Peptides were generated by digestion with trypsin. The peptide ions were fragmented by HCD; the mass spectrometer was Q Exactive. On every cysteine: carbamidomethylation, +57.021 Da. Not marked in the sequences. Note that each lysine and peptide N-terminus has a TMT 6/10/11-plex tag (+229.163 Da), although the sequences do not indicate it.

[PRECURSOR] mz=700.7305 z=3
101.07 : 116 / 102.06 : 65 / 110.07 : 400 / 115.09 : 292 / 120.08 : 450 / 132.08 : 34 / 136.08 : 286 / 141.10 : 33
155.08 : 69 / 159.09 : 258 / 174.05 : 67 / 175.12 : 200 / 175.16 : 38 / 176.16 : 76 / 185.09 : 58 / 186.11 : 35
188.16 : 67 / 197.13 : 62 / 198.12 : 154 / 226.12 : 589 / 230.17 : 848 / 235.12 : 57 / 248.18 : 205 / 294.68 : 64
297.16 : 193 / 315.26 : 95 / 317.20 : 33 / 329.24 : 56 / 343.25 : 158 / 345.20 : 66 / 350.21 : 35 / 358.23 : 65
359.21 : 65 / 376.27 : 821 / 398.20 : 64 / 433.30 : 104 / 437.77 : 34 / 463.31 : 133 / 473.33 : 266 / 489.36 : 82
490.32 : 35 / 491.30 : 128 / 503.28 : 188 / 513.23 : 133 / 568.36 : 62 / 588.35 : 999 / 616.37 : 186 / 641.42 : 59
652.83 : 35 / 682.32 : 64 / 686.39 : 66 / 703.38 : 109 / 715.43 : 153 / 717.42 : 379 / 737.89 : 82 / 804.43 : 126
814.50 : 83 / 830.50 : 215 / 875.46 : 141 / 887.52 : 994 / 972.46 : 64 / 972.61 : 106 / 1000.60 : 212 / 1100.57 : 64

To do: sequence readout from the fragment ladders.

The precursor, m/z 700.7305 with charge state 3+, has neutral mass 2099.170 Da.

Beginning at water plus a proton (19.018), read the y ions from the C-terminus:
y1 376.27: +357.25 = K(+229.16)
y2 491.30: +115.03 = D
y3 588.35: +97.05 = P
y4 703.38: +115.03 = D
y5 804.43: +101.05 = T
y6 875.46: +71.03 = A
y8 1100.57: +225.11 = maybe P + Q; order not shown
From the final y ion to the full peptide (MH+): 999.61 = residues not identified by this step

b series from the N-terminal end, starting value H+ (1.007):
b1 343.25: +342.24 = L/I with the terminal +229.16
b2 503.28: +160.03 = C(+57.02)
b3 616.37: +113.09 = L/I
b4 717.42: +101.05 = T
b5 830.50: +113.08 = L/I
b6 887.52: +57.02 = G
b7 1000.60: +113.08 = L/I

Reading, N- to C-terminus: LCLTLGL<gap 225.11>ATDPDK (unresolved stretches are given as masses). Any L could be I.

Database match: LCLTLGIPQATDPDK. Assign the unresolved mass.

- PQ: calculated 225.111, observed 225.11
Its calculated mass is 2099.170 Da, and the precursor gives 2099.170.

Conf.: very strong
Matched peaks:
* 101.07 = imm. Q
* 198.12 = PQ-CO internal
* 226.12 = PQ internal
* 230.17 = tag ion
* 294.68 = y_3 2+
* 297.16 = PQA internal
* 315.26 = a_1
* 343.25 = b_1
* 376.27 = y_1
* 398.20 = PQAT internal
* 491.30 = y_2
* 503.28 = b_2
* 513.23 = PQATD internal
* 588.35 = y_3
* 616.37 = b_3
* 703.38 = y_4
* 717.42 = b_4
* 804.43 = y_5
* 830.50 = b_5
* 875.46 = y_6
* 887.52 = b_6
* 972.61 = a_7
* 1000.60 = b_7
* 1100.57 = y_8